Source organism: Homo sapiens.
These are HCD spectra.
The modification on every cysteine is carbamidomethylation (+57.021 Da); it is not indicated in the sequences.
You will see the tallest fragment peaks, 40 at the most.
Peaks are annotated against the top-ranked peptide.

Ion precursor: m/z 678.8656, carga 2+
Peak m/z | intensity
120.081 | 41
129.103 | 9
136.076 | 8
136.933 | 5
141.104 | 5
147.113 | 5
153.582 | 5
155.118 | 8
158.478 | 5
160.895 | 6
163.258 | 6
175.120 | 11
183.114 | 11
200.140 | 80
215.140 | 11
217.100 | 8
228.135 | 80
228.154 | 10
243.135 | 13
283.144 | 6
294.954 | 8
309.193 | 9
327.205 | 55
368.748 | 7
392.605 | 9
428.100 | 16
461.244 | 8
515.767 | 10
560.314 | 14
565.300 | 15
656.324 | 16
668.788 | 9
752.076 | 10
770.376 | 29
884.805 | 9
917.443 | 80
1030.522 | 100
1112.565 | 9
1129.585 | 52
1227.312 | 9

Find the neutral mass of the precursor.
The value is 1355.717 Da, the product of (m/z − 1.00728) and 2.

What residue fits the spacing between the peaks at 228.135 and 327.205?
The match is valine (V): gap 99.070, residue mass 99.068.

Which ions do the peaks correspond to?
y1 +R at 175.120; y5 at 656.324; y6 +N at 770.376; y7 +F at 917.443; y8 +L at 1030.522; y8^2+ at 515.767; y9 +V at 1129.585; y9^2+ at 565.300; b2 +NL at 228.135; b3 +V at 327.205; y9-17 at 1112.565; b3-18 at 309.193; a2 at 200.140; Imm-F at 120.081

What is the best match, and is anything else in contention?
NLVLFNGHWTR
Certainty: confident
Runners-up: nothing close

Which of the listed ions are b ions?
b2 and b3.

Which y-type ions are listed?
y1, y5, y6, y7, y8 and y9.

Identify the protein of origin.
Calpain-8 (CAPN8, A6NHC0), residues 357 to 367.